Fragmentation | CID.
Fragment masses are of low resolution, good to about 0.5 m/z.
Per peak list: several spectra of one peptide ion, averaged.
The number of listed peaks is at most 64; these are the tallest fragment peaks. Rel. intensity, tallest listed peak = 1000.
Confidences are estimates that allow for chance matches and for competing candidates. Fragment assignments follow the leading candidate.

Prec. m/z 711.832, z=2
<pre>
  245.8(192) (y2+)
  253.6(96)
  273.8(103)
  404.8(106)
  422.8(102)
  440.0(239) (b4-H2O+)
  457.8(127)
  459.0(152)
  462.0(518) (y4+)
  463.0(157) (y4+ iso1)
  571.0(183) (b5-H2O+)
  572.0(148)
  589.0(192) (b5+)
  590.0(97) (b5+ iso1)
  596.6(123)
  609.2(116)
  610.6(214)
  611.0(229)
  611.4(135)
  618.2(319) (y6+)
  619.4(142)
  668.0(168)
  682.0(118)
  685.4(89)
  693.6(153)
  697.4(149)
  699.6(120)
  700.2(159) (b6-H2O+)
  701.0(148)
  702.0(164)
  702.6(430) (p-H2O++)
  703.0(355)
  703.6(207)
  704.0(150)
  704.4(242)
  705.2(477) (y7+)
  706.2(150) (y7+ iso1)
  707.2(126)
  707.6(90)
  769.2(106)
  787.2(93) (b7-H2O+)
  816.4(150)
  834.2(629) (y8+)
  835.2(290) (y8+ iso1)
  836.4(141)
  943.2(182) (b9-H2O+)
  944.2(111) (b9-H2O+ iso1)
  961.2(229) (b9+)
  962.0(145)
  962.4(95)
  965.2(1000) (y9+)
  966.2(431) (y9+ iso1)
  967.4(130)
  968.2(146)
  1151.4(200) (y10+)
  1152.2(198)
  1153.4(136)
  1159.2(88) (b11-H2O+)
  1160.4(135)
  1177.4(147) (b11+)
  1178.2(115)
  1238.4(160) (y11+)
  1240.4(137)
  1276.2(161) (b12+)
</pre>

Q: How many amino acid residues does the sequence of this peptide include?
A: Residues: 13.

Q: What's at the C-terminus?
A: It is lysine (K).

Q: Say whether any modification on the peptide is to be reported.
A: Modifications to report: none.

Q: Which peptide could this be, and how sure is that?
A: {"SPSWMESGVSEVK": "firm"}

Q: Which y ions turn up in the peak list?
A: y2, y4, y6, y7, y8, y9, y10 and y11.

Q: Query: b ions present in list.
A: b5, b9, b11 and b12.

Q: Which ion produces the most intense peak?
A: The ion y9+ accounts for m/z 965.2: the last 9 residues (MESGVSEVK), charge 1+.

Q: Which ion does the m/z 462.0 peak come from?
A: Peak m/z 462.0 -> y4+: the last 4 residues (SEVK), charge 1+.